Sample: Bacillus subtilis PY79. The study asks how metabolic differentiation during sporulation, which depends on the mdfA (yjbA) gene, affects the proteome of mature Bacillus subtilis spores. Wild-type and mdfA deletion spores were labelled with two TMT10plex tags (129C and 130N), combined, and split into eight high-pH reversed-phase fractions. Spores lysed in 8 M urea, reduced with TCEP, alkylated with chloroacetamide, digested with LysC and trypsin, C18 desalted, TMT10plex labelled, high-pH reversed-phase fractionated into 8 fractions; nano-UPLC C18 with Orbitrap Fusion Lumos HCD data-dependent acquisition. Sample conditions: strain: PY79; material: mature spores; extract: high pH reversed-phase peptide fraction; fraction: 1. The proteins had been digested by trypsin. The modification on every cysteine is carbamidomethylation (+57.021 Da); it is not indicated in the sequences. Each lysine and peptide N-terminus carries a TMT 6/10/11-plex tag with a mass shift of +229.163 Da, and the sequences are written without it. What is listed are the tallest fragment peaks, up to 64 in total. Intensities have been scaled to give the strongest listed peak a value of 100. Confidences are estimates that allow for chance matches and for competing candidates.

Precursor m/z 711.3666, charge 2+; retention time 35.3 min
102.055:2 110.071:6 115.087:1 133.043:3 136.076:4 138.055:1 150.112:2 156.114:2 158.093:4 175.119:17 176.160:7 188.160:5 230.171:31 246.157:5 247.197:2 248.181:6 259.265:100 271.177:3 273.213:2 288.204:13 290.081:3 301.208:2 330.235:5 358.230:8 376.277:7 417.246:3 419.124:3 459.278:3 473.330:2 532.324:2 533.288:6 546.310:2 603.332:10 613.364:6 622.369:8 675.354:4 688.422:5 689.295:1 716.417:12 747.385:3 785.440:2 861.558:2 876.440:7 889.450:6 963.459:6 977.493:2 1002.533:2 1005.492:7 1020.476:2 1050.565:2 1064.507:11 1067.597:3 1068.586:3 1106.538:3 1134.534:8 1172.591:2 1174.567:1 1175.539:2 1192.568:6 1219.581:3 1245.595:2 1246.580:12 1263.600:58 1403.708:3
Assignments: 230.171 [intact tag], 175.119 [y1], 288.204 [y2], 716.417 [b5], 1064.507 [y9], 603.332 [b4], 358.230 [b1], 1134.534 [b8], 876.440 [b6], 1005.492 [b7], 963.459 [y8], 330.235 [a1], 688.422 [a5], 158.093 [y1-17], 1106.538 [a8], 417.246 [y3], 419.124 [int CEE], 271.177 [y2-17], 459.278 [b2], 133.043 [imm C(cam)], 546.310 [b3], 977.493 [a7], 102.055 [imm E], 689.295 [y5-17]
Candidates, best first: {"QTSGICEELR": "confident"}
Modifications: only the fixed ones
Elemental formula: C55[13C]4H101N16[15N]O21S
Calculated monoisotopic mass: 1420.7183 Da
Error: +0.2 ppm
Cleavages seen: 9 of 9
Organism: Bacillus subtilis
Measured neutral mass: 1420.719 Da